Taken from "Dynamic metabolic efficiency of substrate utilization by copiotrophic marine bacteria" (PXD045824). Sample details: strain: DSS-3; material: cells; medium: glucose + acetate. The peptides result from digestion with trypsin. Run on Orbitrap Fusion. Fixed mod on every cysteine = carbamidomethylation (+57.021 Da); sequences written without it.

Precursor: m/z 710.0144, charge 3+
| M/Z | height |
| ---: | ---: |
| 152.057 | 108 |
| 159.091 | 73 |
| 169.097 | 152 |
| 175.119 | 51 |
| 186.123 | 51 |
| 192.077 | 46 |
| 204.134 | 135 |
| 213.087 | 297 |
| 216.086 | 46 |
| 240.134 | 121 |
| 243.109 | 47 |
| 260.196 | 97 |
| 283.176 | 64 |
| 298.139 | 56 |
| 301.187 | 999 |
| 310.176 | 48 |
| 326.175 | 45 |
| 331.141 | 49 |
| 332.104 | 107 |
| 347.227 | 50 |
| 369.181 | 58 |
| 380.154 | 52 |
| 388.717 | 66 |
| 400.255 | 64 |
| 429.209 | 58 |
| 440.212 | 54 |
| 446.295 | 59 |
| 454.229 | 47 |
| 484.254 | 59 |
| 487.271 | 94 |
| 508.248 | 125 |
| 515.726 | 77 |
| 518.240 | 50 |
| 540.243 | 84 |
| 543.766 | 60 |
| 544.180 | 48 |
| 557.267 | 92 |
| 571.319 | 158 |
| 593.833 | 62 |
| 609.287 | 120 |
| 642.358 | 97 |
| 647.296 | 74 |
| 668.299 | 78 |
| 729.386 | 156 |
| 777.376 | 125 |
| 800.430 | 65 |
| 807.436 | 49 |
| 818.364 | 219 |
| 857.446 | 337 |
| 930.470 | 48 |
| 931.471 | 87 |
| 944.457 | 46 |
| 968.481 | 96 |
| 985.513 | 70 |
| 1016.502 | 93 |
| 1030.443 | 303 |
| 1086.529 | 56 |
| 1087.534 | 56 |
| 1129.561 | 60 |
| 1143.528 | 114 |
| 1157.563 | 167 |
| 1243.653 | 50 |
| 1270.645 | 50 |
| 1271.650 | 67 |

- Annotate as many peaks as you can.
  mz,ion
186.123,y2-H2O
204.134,y2
213.087,internal PD
243.109,internal AGN
283.176,y3-H2O
301.187,y3
331.141,internal AVC
332.104,internal CGN
400.255,y4
440.212,internal NPDI
454.229,internal PDIQ
484.254,y11-H2O^2
487.271,b5
515.726,b10^2
571.319,y6
642.358,y7
647.296,b6
729.386,y8
800.430,y9
818.364,b8
857.446,y10
968.481,y11-NH3
985.513,y11
1030.443,b10
1143.528,b11

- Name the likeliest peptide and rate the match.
  MKGAVCGNPDIQGASAGNVPGK - firm

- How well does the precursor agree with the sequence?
  With a calculated m/z of 710.0140, the error comes to +0.6 ppm.